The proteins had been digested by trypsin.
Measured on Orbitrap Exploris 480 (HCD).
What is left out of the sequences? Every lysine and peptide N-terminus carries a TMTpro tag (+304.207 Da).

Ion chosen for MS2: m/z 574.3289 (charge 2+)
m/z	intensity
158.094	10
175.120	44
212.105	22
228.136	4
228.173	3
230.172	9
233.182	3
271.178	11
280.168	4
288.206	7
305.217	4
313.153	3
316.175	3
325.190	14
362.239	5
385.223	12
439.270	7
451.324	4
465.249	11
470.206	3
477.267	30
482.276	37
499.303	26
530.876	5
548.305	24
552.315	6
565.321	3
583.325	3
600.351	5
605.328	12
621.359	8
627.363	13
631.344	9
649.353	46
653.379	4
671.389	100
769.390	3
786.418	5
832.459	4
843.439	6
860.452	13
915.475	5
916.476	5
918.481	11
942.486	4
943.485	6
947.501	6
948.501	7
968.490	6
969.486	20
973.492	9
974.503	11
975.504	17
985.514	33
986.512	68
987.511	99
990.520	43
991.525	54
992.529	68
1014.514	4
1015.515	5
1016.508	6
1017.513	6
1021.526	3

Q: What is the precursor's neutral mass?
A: 1146.643 Da, which is the difference m/z − 1.00728 multiplied by 2.

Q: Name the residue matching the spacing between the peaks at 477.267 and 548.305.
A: Subtraction gives 71.038, which matches the residue mass of alanine (A) (71.037).

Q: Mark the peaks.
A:
175.120 → y1
288.206 → y2
499.303 → y4
600.351 → y5
671.389 → y6
786.418 → y7
362.239 → b1
477.267 → b2
548.305 → b3
649.353 → b4
860.452 → b6
158.094 → y1-NH3
271.178 → y2-NH3
385.223 → y3-NH3
482.276 → y4-NH3
583.325 → y5-NH3
653.379 → y6-H2O
769.390 → y7-NH3
631.344 → b4-H2O
621.359 → a4
832.459 → a6
565.321 → p-H2O(2+)
313.153 → internal TPN
325.190 → internal PNL
305.217 → whole tag

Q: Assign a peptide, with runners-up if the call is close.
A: GDATPNLR, very high

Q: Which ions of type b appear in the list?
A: b1, b2, b3, b4 and b6.

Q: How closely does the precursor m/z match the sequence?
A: Against the calculated m/z of 574.3232, the error is +10.0 ppm.

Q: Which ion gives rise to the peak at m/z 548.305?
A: The ion observed at m/z 548.305 is b3. It represents the first 3 residues (GDA), charge 1+.

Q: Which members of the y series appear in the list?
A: y1, y2, y4, y5, y6 and y7.